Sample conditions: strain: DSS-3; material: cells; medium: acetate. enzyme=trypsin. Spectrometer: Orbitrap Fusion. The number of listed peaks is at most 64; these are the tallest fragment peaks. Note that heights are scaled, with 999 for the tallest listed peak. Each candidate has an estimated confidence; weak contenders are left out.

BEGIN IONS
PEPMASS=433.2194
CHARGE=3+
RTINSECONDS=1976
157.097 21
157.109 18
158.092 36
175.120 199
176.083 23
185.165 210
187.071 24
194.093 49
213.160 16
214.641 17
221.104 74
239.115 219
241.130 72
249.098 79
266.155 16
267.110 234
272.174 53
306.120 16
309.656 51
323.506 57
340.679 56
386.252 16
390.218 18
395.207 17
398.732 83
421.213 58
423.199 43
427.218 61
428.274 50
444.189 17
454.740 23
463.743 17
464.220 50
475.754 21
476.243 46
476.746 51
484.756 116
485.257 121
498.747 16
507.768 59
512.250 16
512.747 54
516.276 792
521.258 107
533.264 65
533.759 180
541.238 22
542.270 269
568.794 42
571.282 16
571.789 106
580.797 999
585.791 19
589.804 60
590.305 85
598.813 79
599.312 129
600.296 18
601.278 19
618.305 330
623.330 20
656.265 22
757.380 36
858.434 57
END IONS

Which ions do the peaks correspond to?
157.097 (int(GV)) | 157.109 (y1-H2O) | 158.092 (y1-NH3) | 175.120 (y1) | 187.071 (int(EG)) | 239.115 (a2) | 249.098 (b2-H2O) | 267.110 (b2) | 306.120 (b3-H2O) | 309.656 (y5^2) | 340.679 (b6^2) | 395.207 (a4) | 423.199 (b4) | 427.218 (precursor-H2O^3) | 444.189 (int(PSC[+57.0215]V)) | 507.768 (y9-NH3^2) | 516.276 (y9^2) | 571.789 (y10-H2O^2) | 580.797 (y10^2) | 600.296 (y5-H2O) | 601.278 (y5-NH3) | 618.305 (y5) | 757.380 (y6-NH3) | 858.434 (y7-NH3)

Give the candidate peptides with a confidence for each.
HEGVTRPSC[+57.0215]VR (confidence 0.99)

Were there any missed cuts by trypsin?
No, none.

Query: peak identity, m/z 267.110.
What appears at m/z 267.110 is b2, namely the first 2 residues (HE), charge 1+.